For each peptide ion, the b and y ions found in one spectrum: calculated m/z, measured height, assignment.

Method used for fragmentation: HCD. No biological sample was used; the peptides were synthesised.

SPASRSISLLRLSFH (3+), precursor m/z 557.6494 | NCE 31
156.077	100	y1
185.092	5	b2
256.129	2	b3
293.651	1	b6^2
303.145	7	y2
350.193	2	b7^2
386.727	1	y6^2
390.177	3	y3
443.269	2	y7^2
450.251	1	b9^2
486.785	3	y8^2
499.262	1	b5
503.261	3	y4
543.327	2	y9^2
584.844	7	b11^2
586.294	1	b6
586.843	2	y10^2
641.385	2	b12^2
659.362	4	y5
684.902	20	b13^2
699.378	2	b7
708.410	4	y12^2
743.928	26	y13^2
758.436	90	b14^2
772.446	4	y6
786.410	3	b8
792.454	6	y14^2
885.531	2	y7
899.495	3	b9
972.562	3	y8

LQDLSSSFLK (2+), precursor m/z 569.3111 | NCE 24
147.113	4	y1
242.150	48	b2
260.197	2	y2
357.177	15	b3
391.226	1	y7^2
407.265	1	y3
470.261	4	b4
494.297	2	y4
512.769	15	y9^2
557.293	1	b5
581.329	7	y5
668.361	20	y6
781.445	14	y7
896.472	100	y8
991.509	1	b9
1024.531	7	y9

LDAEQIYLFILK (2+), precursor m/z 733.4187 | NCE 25
147.113	17	y1
229.118	64	b2
260.197	30	y2
300.155	38	b3
373.281	20	y3
429.198	31	b4
519.323	11	y8^2
520.349	32	y4
557.257	31	b5
583.845	7	y9^2
619.363	7	y10^2
633.433	21	y5
670.341	28	b6
796.497	100	y6
833.404	8	b7
909.581	76	y7
946.488	9	b8
1037.639	65	y8
1166.682	32	y9
1206.641	9	b10
1237.719	35	y10
1352.746	17	y11

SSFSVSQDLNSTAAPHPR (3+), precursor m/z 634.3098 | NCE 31
175.071	37	b2
175.119	27	y1
253.645	10	y4^2
272.172	51	y2
322.140	15	b3
375.206	5	y7^2
409.172	22	b4
409.231	7	y3
475.744	8	y9^2
506.283	100	y4
508.240	7	b5
532.286	14	y10^2
577.320	42	y5
589.799	17	y11^2
648.358	49	y6
653.829	15	y12^2
697.345	96	y13^2
746.879	30	y14^2
749.405	31	y7
790.395	42	y15^2
836.437	42	y8
838.358	56	b8
863.929	18	y16^2
950.480	39	y9
1178.591	18	y11
1393.682	7	y13